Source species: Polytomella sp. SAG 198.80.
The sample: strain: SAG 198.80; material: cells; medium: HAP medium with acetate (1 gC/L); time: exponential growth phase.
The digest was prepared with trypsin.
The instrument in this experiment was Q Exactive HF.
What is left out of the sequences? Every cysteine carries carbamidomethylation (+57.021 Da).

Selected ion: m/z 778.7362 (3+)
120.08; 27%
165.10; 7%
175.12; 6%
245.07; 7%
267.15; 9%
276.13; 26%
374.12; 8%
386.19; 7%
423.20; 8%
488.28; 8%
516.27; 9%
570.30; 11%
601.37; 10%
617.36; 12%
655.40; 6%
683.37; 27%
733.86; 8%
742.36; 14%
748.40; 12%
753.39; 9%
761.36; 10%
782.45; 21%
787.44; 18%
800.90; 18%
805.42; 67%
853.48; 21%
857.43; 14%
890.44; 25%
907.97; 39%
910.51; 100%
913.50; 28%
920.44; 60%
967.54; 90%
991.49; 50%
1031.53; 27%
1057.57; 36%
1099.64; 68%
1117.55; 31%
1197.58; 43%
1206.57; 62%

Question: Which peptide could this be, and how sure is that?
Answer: RLGENIVAGFAGSAADGMSLLER, 99%

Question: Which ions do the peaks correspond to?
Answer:
| m/z | ion |
|---|---|
| 175.12 | y1 |
| 617.36 | y5 |
| 748.40 | y6 |
| 805.42 | y7 |
| 920.44 | y8 |
| 991.49 | y9 |
| 1206.57 | y12 |
| 570.30 | b5 |
| 683.37 | b6 |
| 782.45 | b7 |
| 853.48 | b8 |
| 910.51 | b9 |
| 1057.57 | b10 |
| 276.13 | AGF internal |
| 120.08 | imm. F |

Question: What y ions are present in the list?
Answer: y1, y5, y6, y7, y8, y9 and y12.

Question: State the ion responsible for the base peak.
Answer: The peak at m/z 910.51 is the ion b9, which here means the first 9 residues (RLGENIVAG), charge 1+.

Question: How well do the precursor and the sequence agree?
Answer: m/z (calc) = 778.7339; error = +3.0 ppm.

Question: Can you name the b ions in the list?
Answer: b5, b6, b7, b8, b9 and b10.